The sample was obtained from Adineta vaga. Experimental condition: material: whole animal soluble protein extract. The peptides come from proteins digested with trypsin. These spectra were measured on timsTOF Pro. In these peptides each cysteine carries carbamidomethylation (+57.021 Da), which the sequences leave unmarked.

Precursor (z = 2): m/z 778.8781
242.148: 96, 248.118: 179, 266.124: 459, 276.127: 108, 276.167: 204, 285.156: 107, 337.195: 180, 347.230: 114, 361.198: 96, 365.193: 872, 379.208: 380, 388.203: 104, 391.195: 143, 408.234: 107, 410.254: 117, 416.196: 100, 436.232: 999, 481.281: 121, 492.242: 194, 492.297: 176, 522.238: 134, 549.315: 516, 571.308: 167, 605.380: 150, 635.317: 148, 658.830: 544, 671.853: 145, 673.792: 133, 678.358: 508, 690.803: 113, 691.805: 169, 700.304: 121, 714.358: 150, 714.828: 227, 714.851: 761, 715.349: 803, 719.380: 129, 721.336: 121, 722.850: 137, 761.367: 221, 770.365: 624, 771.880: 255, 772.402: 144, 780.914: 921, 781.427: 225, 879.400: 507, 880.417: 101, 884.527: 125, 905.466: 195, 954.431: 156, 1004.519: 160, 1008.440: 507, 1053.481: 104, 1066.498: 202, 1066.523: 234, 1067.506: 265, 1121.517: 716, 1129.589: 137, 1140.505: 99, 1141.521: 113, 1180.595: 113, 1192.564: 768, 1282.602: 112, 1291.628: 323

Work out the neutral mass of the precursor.
Applying (m/z − 1.00728) × 2 yields 1555.742 Da.

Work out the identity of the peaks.
y2 (276.167), y3 (391.195), y4 (492.242), y7 (879.400), y8 (1008.440), y9 (1121.517), y10 (1192.564), y11 (1291.628), y12++ (714.851), b3 (266.124), b4 (365.193), b5 (436.232), b6 (549.315), b7 (678.358), b3-H2O (248.118), a5 (408.234), p-NH3++ (770.365), y12++ isotope (715.349)

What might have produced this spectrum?
GAHVALECNLTDTR
Confidence: 0.99
Further peaks fit a co-eluting peptide: IQHILCTGNLCTK [z=2] - b2 (242.148), b3 (379.208), b5 (605.380), y5 (635.317), y9 (1066.498)